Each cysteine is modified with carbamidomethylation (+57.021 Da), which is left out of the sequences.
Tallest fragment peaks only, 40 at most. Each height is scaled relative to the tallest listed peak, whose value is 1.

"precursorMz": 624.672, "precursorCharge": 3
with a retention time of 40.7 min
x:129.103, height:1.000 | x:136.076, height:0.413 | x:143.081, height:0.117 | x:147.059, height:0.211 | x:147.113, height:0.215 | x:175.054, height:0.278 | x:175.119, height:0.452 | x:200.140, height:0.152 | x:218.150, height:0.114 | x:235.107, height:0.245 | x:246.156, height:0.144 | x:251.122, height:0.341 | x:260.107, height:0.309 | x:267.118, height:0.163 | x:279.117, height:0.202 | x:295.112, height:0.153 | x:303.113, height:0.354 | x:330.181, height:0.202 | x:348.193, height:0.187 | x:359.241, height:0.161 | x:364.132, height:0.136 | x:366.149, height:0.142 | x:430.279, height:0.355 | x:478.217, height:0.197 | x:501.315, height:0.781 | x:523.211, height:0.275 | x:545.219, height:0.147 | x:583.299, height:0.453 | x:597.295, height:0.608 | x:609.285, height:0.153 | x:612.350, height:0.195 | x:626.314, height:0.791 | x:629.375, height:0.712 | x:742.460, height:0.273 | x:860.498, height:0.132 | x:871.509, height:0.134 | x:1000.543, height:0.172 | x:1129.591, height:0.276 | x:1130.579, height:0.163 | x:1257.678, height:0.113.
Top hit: (carb)-MQLAKKEEELQAALAR (0.99)
Monoisotopic mass: 1870.9935 Da
Matched intensity: 40%
Bonds covered: 13 of 15
Neutral mass: 1870.994 Da
Stretches of unproven order: L3-K5
Fragment ions: {"y5": 501.315, "y6": 629.375, "y1": 175.119, "y4": 430.279, "b2": 303.113, "b1": 175.054, "y10": 1129.591, "y7": 742.460, "a1": 147.059, "y6-17": 612.350, "y9": 1000.543, "y3": 359.241, "y2": 246.156, "y8": 871.509, "y11": 1257.678}

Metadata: The analysed material came from Homo sapiens. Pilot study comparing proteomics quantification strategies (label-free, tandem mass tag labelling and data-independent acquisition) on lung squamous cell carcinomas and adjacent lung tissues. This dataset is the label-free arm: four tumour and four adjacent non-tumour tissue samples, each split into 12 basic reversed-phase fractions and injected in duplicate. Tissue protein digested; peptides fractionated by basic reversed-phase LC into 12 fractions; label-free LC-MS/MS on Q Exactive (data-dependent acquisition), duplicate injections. Recorded for this sample: material: lung tissue; clinical group: lung squamous cell carcinoma tumor; method: label-free LC-MS/MS, Q Exactive, basic reversed-phase fractionation; fraction: bRPLC fraction 04. The proteins had been digested by trypsin. These are HCD spectra.